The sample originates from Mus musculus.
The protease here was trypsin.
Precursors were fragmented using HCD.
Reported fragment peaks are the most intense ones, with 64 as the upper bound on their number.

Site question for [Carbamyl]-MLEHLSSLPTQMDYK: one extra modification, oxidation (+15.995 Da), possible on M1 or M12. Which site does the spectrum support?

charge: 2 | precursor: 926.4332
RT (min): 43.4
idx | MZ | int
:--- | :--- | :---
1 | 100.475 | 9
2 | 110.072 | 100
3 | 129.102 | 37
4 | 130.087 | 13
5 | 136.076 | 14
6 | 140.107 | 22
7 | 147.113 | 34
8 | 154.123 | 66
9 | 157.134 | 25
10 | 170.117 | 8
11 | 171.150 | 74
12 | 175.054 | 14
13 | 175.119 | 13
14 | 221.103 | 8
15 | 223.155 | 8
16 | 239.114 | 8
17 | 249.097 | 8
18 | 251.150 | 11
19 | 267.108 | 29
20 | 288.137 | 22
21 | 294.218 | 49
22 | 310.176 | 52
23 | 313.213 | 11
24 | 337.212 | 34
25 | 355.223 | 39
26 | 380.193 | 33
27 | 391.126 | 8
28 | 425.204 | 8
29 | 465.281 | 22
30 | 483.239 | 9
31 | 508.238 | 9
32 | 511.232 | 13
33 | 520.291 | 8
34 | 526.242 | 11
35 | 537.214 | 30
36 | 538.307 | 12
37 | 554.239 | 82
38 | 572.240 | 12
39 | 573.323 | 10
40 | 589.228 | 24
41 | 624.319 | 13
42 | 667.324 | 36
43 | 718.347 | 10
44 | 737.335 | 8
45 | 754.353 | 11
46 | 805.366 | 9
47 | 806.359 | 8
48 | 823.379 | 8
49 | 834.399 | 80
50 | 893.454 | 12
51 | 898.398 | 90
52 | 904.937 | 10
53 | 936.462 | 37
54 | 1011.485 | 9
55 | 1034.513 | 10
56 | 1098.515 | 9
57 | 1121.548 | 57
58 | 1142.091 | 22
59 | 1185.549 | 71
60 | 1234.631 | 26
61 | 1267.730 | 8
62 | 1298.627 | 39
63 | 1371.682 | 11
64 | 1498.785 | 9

M12 accounts for b4 at 554.239, y7 at 898.398 and y10 at 1185.549, which M1 cannot do. Site = M12; peptide = [Carbamyl]-MLEHLSSLPTQM[Oxidation]DYK.

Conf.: strong
Matched peaks:
  147.113 y1
  310.176 y2
  425.204 y3
  572.240 y4
  898.398 y7
  1011.485 y8
  1098.515 y9
  1185.549 y10
  1298.627 y11
  718.347 y12++
  175.054 b1
  288.137 b2
  554.239 b4
  667.324 b5
  754.353 b6
  129.102 y1-H2O
  130.087 y1-NH3
  508.238 y4-CH4SO
  834.399 y7-CH4SO
  1034.513 y9-CH4SO
  1121.548 y10-CH4SO
  1234.631 y11-CH4SO
  823.379 b7-H2O
  936.462 b8-H2O
  526.242 a4
  223.155 int HL-CO
  239.114 int EH-CO
  249.097 int EH-H2O
  251.150 int HL
  267.108 int EH
  380.193 int LEH
  391.126 int QM[Oxidation]D
  589.228 int PTQM[Oxidation]D
  110.072 H immonium
  136.076 Y immonium